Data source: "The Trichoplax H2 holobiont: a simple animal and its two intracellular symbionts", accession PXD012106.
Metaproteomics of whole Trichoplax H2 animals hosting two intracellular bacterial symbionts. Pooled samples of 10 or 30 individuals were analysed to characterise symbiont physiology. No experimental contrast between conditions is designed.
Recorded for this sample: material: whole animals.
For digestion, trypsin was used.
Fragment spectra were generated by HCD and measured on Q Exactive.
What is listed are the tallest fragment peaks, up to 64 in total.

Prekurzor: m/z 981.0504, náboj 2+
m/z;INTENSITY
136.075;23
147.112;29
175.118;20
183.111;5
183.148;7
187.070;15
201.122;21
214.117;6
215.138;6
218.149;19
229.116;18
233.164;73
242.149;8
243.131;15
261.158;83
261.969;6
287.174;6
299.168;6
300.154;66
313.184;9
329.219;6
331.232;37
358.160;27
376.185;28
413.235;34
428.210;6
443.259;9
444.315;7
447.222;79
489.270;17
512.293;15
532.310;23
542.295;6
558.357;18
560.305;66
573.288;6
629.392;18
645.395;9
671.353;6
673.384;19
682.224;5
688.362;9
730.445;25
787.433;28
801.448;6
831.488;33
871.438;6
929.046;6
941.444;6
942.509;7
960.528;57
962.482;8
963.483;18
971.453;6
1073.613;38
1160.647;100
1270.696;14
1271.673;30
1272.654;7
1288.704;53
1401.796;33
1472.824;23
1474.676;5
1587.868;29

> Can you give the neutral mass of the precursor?
Multiplying (m/z − 1.00728) by 2 gives a neutral mass of 1960.086 Da.

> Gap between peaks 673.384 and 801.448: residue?
The peaks are 128.064 apart, matching glutamine (Q) with residue mass 128.059.

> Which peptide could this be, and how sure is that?
1. IFIDALQSIETTANILAK (prob. 99%)

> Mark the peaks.
mz,ion
1160.647,y11
261.158,b2
447.222,int FIDA
233.164,a2
560.305,b5
300.154,int IDA
960.528,y9
1288.704,y12
1073.613,y10
331.232,y3
413.235,int IDAL
831.488,y8
1401.796,y13
1271.673,y12-17
147.112,y1
376.185,int FID
730.445,y7
1472.824,y14
532.310,a5
201.122,y2-17
673.384,b6
218.149,y2
558.357,y5
229.116,int ID
629.392,y6
489.270,b4
243.131,int IE
187.070,int DA
1270.696,y12-18
313.184,int ALQ
645.395,a6
242.149,int LQ
942.509,y9-18
444.315,y4
299.168,int ANI
542.295,b5-18
428.210,int DALQ
215.138,int IE-28
801.448,b7